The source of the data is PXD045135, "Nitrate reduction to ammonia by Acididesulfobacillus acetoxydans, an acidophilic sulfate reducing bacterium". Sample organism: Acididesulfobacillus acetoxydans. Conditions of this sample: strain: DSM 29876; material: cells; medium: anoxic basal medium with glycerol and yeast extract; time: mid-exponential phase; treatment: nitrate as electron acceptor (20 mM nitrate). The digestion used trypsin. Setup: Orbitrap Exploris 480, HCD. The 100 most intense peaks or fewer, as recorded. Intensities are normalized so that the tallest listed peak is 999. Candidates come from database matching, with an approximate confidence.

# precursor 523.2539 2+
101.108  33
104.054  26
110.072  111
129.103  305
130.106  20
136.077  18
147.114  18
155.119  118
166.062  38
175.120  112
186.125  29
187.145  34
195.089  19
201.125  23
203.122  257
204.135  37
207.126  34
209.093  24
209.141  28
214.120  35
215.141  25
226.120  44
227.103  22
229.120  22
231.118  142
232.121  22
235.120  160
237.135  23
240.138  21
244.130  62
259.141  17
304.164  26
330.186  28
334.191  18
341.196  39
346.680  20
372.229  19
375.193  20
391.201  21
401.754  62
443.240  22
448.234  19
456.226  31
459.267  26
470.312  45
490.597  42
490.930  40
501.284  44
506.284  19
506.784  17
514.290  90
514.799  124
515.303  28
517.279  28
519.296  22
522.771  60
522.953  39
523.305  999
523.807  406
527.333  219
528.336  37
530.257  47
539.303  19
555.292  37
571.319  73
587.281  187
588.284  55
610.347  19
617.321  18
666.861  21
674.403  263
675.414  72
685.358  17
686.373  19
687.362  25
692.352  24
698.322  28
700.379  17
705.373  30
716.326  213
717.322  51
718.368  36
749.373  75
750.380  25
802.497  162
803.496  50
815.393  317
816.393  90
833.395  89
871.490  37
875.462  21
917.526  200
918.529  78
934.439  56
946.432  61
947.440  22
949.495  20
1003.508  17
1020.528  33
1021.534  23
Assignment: VMVEGPEER
Certainty: 99%
Formula: C43H72N12O16S
Calculated mass: 1044.4910 Da
Source protein: Phosphoglucosamine mutase (glmM, A0A8S0WEQ4)
Residues: 419-427
Measured neutral mass: 1044.493 Da
Stretches of unproven order: P6-E7
Fragment matches:
- 104.05: imm(M)
- 175.12: y1
- 203.12: a2
- 231.12: b2
- 232.12: b2 iso1
- 304.16: y2
- 330.19: b3
- 530.26: y4
- 587.28: y5
- 588.28: y5 iso1
- 716.33: y6
- 815.39: y7
- 816.39: y7 iso1
- 946.43: y8
- 947.44: y8 iso1